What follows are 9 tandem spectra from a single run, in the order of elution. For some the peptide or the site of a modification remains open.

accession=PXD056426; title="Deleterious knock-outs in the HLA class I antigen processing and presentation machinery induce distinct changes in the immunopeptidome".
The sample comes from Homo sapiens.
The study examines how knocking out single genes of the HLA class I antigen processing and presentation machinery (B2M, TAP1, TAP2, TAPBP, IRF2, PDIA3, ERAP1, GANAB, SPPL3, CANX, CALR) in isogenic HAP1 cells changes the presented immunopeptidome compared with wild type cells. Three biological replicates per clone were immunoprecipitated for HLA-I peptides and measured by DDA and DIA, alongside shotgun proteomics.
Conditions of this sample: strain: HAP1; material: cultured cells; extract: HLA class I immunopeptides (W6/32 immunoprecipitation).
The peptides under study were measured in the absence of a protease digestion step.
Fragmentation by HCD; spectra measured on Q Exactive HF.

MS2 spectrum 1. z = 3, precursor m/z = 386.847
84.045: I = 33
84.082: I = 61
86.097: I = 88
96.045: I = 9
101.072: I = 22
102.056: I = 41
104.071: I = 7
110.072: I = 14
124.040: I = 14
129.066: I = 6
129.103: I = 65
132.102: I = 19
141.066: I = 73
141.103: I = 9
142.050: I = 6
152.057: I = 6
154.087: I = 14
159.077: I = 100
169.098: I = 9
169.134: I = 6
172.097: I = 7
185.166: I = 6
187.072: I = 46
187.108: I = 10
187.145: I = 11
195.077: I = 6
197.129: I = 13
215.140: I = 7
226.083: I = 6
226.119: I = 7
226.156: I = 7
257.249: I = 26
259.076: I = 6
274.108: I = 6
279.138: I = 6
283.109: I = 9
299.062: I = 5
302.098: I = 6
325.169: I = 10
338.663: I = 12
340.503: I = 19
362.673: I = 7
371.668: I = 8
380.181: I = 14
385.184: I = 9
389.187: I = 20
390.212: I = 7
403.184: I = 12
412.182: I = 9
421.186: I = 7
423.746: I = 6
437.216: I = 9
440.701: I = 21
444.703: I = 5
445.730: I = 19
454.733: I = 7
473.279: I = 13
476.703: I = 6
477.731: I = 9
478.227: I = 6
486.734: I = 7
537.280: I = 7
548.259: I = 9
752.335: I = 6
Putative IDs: {"GEENKGHQM(ox)L": "90%"}
Monoisotopic mass: 1157.5135 Da
Share of listed intensity explained: 48%
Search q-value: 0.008
From protein: Calcium homeostasis endoplasmic reticulum protein (CHERP, Q8IWX8)
Fragment assignments:
84.045 Imm-E-H2O
84.082 Imm-K-NH3
86.097 Imm-L/I
101.072 Imm-Q
102.056 Imm-E
110.072 Imm-H
132.102 y1
159.077 a2
187.072 b2
215.140 y2-CH4SO
279.138 y2
389.187 y3-H2O
440.701 b8++
454.733 y8-CH4SO++
477.731 y8-H2O++
486.734 y8++
537.280 y5-CH4SO
752.335 b7

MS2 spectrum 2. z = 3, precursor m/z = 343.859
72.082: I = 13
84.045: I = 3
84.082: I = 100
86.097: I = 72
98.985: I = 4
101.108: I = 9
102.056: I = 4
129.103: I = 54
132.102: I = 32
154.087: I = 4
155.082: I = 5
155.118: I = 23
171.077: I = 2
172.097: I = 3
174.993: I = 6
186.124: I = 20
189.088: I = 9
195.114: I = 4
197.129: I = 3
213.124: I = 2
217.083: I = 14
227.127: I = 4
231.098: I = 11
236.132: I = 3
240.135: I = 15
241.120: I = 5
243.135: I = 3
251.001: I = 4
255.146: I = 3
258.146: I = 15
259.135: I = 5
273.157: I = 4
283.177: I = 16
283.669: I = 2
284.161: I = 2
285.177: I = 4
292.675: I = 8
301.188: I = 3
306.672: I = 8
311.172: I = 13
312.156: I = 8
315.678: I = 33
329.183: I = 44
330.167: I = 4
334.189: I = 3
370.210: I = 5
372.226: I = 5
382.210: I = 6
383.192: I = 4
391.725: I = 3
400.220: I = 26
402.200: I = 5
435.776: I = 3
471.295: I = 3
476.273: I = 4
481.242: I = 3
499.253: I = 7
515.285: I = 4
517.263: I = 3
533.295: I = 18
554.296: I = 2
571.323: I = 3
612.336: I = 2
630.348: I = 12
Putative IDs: {"KEAAPGKSEL": "99%"}
Monoisotopic mass: 1028.5502 Da
Share of listed intensity explained: 75%
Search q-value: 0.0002
From protein: Little elongation complex subunit 1 (ICE1, Q9Y2F5)
Fragment assignments:
84.045 Imm-E-H2O
84.082 Imm-K-NH3
86.097 Imm-L/I
101.108 a1
102.056 Imm-E
132.102 y1
155.082 PG internal
186.124 GK internal
189.088 SE-CO internal
217.083 SE internal
240.135 b2-H2O
241.120 b2-NH3
243.135 y2-H2O
255.146 GKS-H2O internal
258.146 b2
273.157 GKS internal
283.177 PGK internal
301.188 a3
306.672 y6-H2O++
311.172 b3-H2O
312.156 b3-NH3
315.678 y6++
329.183 b3
330.167 y3-H2O
370.210 PGKS internal
372.226 a4
382.210 b4-H2O
383.192 b4-NH3
400.220 b4
402.200 GKSE internal
476.273 y4
499.253 PGKSE internal
515.285 y5-H2O
533.295 y5
554.296 b6
612.336 y6-H2O
630.348 y6

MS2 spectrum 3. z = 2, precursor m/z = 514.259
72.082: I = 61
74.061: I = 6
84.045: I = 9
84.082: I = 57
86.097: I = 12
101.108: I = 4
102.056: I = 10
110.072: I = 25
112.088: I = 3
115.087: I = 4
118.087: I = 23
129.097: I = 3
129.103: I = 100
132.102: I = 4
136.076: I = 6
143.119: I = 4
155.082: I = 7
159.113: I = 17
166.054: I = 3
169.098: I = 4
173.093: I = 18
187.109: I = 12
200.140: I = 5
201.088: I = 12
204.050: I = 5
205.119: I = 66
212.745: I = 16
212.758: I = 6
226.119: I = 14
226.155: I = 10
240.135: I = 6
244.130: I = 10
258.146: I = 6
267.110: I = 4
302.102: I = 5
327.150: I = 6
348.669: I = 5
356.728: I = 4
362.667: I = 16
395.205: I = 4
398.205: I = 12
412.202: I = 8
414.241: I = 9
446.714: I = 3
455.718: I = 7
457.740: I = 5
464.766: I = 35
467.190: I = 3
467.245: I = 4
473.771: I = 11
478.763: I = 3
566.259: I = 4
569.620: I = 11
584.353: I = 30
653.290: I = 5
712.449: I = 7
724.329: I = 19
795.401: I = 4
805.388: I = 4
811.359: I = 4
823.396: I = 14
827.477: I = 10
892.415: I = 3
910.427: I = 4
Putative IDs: {"KEHEEAVSV": "99%"}
Monoisotopic mass: 1026.4982 Da
Share of listed intensity explained: 47%
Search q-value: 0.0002
From protein: S-methyl-5'-thioadenosine phosphorylase (MTAP, Q13126)
Fragment assignments:
72.082 Imm-V
84.045 Imm-E-H2O
84.082 Imm-K-NH3
101.108 a1
102.056 Imm-E
110.072 Imm-H
118.087 y1
187.109 y2-H2O
205.119 y2
240.135 b2-H2O
258.146 b2
327.150 b5++
362.667 b6++
395.205 b3
412.202 b7++
446.714 b8-H2O++
455.718 b8++
467.190 HEEA internal
653.290 b5
724.329 b6
795.401 a7
805.388 b7-H2O
823.396 b7
892.415 b8-H2O
910.427 b8

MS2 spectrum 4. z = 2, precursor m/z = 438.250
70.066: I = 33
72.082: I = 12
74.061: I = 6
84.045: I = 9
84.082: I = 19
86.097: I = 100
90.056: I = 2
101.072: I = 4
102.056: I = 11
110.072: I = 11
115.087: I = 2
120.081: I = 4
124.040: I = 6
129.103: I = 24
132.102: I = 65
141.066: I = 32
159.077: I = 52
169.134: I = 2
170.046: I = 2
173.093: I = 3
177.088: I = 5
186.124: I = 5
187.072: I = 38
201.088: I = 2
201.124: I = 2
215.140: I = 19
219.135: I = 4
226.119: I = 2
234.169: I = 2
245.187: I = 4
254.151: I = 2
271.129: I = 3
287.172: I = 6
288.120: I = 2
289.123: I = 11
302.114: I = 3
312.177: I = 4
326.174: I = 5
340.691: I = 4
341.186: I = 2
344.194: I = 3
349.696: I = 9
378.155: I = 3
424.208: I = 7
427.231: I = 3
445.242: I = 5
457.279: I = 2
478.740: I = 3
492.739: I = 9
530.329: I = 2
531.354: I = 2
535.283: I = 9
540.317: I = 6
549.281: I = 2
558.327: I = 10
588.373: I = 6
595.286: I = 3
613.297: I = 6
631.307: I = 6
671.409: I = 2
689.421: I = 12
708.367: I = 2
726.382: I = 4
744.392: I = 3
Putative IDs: {"GETGKGTLL": "99%"}
Monoisotopic mass: 874.4760 Da
Share of listed intensity explained: 59%
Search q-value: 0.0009
From protein: Rho guanine nucleotide exchange factor TIAM2 (TIAM2, Q8IVF5)
Fragment assignments:
74.061 Imm-T
84.045 Imm-E-H2O
84.082 Imm-K-NH3
86.097 Imm-L/I
102.056 Imm-E
132.102 y1
159.077 a2
186.124 GK internal
187.072 b2
215.140 TL internal
245.187 y2
287.172 TGK internal
288.120 b3
344.194 TGKG internal
531.354 y5
588.373 y6
613.297 b7-H2O
631.307 b7
671.409 y7-H2O
689.421 y7
726.382 b8-H2O
744.392 b8

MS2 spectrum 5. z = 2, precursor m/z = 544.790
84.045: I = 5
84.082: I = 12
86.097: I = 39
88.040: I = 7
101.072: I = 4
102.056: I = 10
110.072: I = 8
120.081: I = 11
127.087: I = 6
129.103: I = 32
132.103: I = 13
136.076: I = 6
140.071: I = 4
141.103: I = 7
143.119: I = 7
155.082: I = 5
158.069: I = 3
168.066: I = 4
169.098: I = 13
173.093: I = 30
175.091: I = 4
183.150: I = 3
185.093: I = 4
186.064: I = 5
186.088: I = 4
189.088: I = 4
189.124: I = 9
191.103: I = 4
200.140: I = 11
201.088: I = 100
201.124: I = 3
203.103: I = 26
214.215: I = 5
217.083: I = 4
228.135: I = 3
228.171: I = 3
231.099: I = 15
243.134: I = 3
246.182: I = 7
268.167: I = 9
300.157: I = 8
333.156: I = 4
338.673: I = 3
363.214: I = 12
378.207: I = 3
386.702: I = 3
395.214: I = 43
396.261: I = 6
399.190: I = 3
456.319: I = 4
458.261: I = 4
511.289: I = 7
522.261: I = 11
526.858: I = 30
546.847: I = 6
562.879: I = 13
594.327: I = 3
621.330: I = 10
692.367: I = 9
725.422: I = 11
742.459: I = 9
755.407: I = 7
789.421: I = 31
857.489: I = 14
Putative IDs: {"AEVPAVKDM(ox)L": "99%"}
Monoisotopic mass: 1087.5583 Da
Share of listed intensity explained: 57%
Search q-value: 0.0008
From protein: T-complex protein 1 subunit theta (CCT8, P50990)
Fragment assignments:
84.045 Imm-E-H2O
84.082 Imm-K-NH3
86.097 Imm-L/I
88.040 Imm-D
102.056 Imm-E
132.103 y1
141.103 PA-CO internal
169.098 PA internal
173.093 a2
201.088 b2
228.171 VK internal
268.167 VPA internal
300.157 b3
363.214 y7-CH4SO++
386.702 y7-NH3++
395.214 y7++
396.261 PAVK internal
458.261 y4-CH4SO
511.289 PAVKD internal
522.261 y4
621.330 y5
692.367 y6
725.422 y7-CH4SO
789.421 y7

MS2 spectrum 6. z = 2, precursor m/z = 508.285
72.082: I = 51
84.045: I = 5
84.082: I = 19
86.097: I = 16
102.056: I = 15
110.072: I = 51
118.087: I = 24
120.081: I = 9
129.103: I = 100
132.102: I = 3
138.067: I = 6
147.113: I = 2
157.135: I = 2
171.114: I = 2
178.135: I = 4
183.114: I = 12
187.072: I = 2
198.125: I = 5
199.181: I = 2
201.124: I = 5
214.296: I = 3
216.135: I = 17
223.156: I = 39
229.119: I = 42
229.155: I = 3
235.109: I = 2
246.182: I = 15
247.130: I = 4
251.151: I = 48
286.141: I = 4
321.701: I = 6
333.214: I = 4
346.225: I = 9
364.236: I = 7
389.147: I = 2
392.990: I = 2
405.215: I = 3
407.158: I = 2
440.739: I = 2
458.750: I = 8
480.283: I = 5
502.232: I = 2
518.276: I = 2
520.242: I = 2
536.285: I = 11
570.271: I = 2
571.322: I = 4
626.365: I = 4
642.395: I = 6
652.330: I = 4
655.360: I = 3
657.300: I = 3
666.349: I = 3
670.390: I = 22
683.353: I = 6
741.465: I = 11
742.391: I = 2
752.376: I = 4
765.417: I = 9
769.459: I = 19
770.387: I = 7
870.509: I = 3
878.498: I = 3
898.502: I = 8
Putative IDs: {"HLIGDFSKV": "99%"}
Monoisotopic mass: 1014.5498 Da
Share of listed intensity explained: 55%
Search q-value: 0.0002
From protein: M-phase inducer phosphatase 3 (CDC25C, P30307)
Fragment assignments:
72.082 Imm-V
84.082 Imm-K-NH3
86.097 Imm-L/I
110.072 Imm-H
118.087 y1
120.081 Imm-F
171.114 IG internal
198.125 SK-H2O internal
216.135 SK internal
223.156 a2
229.155 y2-NH3
235.109 FS internal
246.182 y2
251.151 b2
286.141 IGD internal
333.214 y3
346.225 b3-H2O
364.236 b3
407.158 GDFS internal
440.739 b8-H2O++
480.283 y4
518.276 b5-H2O
536.285 b5
652.330 y6
655.360 a6
683.353 b6
742.391 a7
752.376 b7-H2O
765.417 y7
770.387 b7
878.498 y8

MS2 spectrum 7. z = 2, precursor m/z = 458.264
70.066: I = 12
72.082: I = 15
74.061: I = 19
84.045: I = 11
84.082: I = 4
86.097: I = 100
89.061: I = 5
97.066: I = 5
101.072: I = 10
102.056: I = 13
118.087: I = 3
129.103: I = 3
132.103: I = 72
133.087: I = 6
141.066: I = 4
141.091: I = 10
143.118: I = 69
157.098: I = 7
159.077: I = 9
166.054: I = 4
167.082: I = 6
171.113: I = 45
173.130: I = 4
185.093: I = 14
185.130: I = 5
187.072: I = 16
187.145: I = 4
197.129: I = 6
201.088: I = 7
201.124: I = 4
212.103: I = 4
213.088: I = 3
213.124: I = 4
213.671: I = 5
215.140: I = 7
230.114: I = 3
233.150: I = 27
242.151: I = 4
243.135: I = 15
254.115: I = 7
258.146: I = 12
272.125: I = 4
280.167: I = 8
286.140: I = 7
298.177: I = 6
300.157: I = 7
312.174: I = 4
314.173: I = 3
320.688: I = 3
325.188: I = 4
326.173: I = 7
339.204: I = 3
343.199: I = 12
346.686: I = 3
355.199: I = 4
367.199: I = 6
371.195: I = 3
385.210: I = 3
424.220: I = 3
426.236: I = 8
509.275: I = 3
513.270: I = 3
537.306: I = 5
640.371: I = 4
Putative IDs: {"GLSAPTISGL": "50%", "SPSIQLASL": "20%"}
More than one sequence is compatible with the scan.
Fragment assignments, taking the likeliest candidate:
70.066 Imm-P
74.061 Imm-T
86.097 Imm-L/I
132.103 y1
141.066 SA-H2O internal
143.118 a2
159.077 SA internal
171.113 b2
173.130 LS-CO internal
187.145 TI-CO internal
197.129 TI-H2O internal
201.124 LS internal
215.140 TI internal
258.146 b3
426.236 b5
509.275 b6-H2O
640.371 b7

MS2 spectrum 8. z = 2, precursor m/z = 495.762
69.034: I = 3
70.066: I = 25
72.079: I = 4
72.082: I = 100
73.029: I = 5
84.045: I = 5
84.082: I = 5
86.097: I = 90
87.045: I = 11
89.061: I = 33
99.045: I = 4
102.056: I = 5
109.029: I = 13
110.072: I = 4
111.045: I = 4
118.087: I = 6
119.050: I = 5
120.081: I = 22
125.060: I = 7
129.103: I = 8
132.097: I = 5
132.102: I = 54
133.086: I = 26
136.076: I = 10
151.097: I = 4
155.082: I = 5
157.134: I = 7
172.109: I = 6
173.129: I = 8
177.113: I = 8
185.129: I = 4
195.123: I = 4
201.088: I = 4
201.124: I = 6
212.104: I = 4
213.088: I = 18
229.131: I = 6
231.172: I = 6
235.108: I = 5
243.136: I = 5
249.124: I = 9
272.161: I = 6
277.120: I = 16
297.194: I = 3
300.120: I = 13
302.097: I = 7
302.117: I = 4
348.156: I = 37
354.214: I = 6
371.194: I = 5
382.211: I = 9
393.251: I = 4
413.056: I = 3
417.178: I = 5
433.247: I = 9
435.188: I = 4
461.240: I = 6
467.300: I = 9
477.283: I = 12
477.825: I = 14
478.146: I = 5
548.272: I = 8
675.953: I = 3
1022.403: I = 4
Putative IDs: {"FEAISPDVL": "99%"}
Monoisotopic mass: 989.5070 Da
Share of listed intensity explained: 61%
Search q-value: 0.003
From protein: KN motif and ankyrin repeat domain-containing protein 1 (KANK1, Q14678)
Fragment assignments:
70.066 Imm-P
72.082 Imm-V
84.045 Imm-E-H2O
86.097 Imm-L/I
102.056 Imm-E
120.081 Imm-F
132.102 y1
157.134 AI-CO internal
173.129 IS-CO internal
185.129 AI internal
201.088 EA internal
201.124 IS internal
213.088 PD internal
231.172 y2
249.124 a2
272.161 AIS internal
277.120 b2
300.120 SPD internal
348.156 b3
433.247 a4
461.240 b4
548.272 b5

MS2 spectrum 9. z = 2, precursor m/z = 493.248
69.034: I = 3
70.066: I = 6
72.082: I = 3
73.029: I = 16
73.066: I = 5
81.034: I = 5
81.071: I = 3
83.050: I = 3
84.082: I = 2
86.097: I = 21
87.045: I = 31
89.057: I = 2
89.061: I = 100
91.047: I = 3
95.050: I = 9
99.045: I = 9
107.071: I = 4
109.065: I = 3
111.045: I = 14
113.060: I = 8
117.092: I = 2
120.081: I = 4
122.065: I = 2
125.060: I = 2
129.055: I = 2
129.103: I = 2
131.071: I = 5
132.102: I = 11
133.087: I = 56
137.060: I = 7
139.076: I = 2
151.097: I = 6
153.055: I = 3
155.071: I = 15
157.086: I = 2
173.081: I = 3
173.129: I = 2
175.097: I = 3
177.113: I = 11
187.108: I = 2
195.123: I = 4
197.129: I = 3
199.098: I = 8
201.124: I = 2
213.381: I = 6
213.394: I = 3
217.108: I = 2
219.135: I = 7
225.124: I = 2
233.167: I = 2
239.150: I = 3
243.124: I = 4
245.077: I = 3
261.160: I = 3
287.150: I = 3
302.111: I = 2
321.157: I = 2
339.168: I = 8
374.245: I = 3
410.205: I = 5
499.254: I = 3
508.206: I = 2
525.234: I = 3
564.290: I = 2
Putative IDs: {"(pyro)-QLNADEISL": "90%"}
Monoisotopic mass: 984.4764 Da
Share of listed intensity explained: 14%
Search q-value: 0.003
From protein: Eukaryotic translation initiation factor 4 gamma 2 (EIF4G2, P78344)
Fragment assignments:
86.097 Imm-L/I
132.102 y1
197.129 a2
201.124 y2-H2O
219.135 y2
225.124 b2
321.157 b3-H2O
339.168 b3
410.205 b4
508.206 b5-NH3
525.234 b5